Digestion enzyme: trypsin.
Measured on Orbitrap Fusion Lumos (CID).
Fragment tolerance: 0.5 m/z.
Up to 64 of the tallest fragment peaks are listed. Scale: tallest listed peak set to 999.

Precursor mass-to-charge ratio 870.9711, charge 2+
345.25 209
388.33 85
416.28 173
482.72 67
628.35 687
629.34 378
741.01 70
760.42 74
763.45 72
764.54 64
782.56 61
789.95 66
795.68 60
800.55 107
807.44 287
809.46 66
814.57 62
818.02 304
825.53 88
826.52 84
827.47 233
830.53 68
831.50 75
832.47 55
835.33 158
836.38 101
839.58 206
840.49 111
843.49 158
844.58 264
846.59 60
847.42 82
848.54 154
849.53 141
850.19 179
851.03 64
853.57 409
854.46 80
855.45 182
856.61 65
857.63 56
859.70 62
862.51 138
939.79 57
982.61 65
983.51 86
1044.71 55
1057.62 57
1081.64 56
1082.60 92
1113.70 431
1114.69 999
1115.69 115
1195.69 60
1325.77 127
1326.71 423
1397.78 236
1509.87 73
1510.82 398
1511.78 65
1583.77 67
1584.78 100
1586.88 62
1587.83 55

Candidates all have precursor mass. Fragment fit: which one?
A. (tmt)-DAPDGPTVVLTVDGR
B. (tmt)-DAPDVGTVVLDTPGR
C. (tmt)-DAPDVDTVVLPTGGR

Answer: A

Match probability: 98%
Ion assignments:
b1: 345.25
a2: 388.33
b2: 416.28
b4: 628.35
b6: 782.56
a7: 855.45
b8: 982.61
b9: 1081.64
y11: 1113.70
y13: 1325.77
b13: 1509.87